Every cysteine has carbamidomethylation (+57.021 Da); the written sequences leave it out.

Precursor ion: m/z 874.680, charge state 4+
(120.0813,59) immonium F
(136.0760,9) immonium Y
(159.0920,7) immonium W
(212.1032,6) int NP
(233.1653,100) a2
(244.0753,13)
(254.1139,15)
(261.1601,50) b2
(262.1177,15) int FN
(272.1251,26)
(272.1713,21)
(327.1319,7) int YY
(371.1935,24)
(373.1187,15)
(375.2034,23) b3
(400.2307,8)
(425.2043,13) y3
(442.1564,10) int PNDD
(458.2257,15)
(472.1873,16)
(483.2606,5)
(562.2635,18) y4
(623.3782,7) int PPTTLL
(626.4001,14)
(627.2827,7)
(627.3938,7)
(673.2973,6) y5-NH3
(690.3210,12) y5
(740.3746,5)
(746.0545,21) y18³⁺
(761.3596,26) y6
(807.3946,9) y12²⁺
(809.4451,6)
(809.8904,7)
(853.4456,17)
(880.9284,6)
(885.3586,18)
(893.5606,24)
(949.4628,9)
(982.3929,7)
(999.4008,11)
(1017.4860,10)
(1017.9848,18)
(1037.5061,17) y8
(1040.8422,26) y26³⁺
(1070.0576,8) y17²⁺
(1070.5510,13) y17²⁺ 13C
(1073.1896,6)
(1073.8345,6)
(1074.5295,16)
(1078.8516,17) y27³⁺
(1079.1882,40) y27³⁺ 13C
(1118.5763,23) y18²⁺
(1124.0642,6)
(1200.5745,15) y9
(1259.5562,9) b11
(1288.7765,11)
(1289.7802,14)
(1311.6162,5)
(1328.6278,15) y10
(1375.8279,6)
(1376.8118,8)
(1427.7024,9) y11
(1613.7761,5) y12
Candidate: LFNPNDDGKEEPPTTLLWVQYYLAQHYDK selected as M+1 - 0.90
Modified residues: none | Chemical formula: C162H232N38O49 | Calculated mass: 3493.6830 Da | Explained intensity: 60% | Cleavages seen: 13 of 28 | Protein: N-alpha-acetyltransferase 15, NatA auxiliary subunit (NAA15, Q9BXJ9) | Protein positions: 358-386 | Taxon: Homo sapiens | Observed mass: 3494.691 Da (M+1 peak) | Order not fixed by the main ion series: L1-F2, P4-E11, P13-L17, Y22-L23, Y27-K29

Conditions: The sample under study is from Homo sapiens. The protease used was trypsin. Fragment ions were generated by HCD.